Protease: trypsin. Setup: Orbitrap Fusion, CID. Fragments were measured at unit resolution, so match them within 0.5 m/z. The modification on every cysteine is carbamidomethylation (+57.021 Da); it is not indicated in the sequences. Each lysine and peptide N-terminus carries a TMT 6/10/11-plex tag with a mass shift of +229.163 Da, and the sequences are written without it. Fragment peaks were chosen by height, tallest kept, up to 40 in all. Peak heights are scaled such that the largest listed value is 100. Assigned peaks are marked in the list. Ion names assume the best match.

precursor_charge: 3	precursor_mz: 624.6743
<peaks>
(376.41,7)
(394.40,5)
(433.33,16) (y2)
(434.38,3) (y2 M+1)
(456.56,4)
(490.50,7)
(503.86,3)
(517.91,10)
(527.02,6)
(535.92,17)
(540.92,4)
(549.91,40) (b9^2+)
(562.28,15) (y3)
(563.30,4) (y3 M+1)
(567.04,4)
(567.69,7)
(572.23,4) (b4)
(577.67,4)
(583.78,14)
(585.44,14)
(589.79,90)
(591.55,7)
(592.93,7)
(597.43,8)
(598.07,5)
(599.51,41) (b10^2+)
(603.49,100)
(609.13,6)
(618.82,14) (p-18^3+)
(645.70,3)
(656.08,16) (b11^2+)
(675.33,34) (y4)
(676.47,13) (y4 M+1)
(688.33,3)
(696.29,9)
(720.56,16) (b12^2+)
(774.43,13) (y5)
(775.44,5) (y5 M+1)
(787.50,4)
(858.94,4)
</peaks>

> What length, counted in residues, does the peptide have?
Number of residues: 14.

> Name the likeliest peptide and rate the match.
1. AAAEAM[+15.9949]NGHVLEGK (confidence 99%)

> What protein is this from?
Polyadenylate-binding protein (PAPYR_3454, A0ABQ8UML7), residues 768 to 781.

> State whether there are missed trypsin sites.
No site was missed.

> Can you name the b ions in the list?
b4, b9, b10, b11 and b12.